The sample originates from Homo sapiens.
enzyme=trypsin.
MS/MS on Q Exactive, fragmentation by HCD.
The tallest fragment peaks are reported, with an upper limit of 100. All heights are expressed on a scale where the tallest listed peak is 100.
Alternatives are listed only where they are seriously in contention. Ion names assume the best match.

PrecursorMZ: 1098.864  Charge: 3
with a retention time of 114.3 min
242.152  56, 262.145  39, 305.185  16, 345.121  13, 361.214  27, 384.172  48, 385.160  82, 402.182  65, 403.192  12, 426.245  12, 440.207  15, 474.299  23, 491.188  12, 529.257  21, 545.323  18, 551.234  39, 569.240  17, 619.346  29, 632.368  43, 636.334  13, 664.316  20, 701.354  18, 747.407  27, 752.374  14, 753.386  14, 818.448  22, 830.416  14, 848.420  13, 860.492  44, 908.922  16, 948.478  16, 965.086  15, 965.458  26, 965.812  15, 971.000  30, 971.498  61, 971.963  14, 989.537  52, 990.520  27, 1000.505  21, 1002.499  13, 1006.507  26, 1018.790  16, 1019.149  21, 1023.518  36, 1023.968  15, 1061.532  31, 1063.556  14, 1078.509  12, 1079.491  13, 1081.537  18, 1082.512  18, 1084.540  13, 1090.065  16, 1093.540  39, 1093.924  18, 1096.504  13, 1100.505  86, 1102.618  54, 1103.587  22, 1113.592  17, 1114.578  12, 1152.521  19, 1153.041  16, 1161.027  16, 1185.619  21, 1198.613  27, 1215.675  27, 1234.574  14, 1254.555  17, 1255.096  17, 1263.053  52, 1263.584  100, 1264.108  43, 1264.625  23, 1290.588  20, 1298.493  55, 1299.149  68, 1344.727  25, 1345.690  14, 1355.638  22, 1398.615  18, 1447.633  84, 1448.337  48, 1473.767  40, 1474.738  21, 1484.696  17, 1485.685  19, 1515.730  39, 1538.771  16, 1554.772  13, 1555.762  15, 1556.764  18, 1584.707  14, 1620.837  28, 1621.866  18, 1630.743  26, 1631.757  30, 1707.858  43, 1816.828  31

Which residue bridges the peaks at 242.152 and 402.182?
Difference 160.030, in line with cysteine (C) with carbamidomethylation (residue mass 160.031).

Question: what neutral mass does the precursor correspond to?
The neutral mass is 3293.570 Da, from (m/z − 1.00728) × 3.

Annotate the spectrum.
242.152 is b2, 262.145 is y2, 345.121 is internal-C[+57.0215]PS, 361.214 is y3, 384.172 is b3-H2O, 385.160 is b3-NH3, 402.182 is b3, 474.299 is y4, 545.323 is y5, 569.240 is b5-NH3, 632.368 is y6, 752.374 is b7-H2O, 818.448 is y8, 908.922 is y16++, 1061.532 is y10, 1084.540 is b10-H2O, 1152.521 is y20-NH3++, 1161.027 is y20++, 1198.613 is y11, 1234.574 is y21++, 1254.555 is y22-NH3++, 1515.730 is y14, 1630.743 is y15, 1631.757 is y15 M+1, 1816.828 is y16

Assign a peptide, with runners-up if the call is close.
{"QIC[+57.0215]PSLAGFQFTQWDSETHNESVSALVDK": "near certain, 99%"}

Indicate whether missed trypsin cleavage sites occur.
There are none.

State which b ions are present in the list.
b2 and b3.